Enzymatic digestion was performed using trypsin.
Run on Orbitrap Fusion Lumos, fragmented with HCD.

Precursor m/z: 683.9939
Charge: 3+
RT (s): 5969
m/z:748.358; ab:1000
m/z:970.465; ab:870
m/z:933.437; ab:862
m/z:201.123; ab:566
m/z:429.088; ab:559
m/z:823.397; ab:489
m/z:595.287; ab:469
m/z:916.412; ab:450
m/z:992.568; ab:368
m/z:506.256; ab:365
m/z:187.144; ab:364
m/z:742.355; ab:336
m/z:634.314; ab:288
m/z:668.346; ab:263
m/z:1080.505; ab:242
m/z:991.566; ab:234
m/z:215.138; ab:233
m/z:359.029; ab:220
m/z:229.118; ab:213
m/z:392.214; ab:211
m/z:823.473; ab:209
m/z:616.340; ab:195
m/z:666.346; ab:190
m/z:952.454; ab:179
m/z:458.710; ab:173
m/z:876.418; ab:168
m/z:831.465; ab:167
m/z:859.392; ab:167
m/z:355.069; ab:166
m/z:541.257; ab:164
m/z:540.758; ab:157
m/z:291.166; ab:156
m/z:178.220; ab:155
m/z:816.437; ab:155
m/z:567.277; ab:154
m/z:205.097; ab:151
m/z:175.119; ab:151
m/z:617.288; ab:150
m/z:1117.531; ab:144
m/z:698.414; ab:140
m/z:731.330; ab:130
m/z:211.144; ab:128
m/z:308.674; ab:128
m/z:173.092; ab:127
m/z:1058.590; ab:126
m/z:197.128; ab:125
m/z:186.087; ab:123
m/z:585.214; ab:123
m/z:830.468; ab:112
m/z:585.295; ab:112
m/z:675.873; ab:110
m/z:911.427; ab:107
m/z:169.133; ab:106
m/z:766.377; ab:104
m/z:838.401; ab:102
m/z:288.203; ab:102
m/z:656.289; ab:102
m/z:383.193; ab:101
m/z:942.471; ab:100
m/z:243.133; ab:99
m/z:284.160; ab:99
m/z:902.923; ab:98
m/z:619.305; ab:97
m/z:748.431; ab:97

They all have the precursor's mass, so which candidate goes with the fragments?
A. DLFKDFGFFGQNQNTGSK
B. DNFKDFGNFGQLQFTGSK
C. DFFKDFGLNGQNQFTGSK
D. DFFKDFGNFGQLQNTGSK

Pick A, DLFKDFGFFGQNQNTGSK. Matched fragment ions of the b and y series: 16 for A, 2 for B, 5 for C and 4 for D.

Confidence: firm, 99%
Annotation:
291.166,y3
392.214,y4
506.256,y5
634.314,y6
748.358,y7
876.418,y8
933.437,y9
1080.505,y10
540.758,y10^2
911.427,y16^2
229.118,b2
619.305,b5
766.377,b6
823.397,b7
970.465,b8
1117.531,b9
617.288,y6-NH3
731.330,y7-NH3
859.392,y8-NH3
916.412,y9-NH3
458.710,y9-NH3^2
902.923,y16-NH3^2
952.454,b8-H2O
201.123,a2
942.471,a8
186.087,int GQ
205.097,int FG
541.257,y10^2 M+1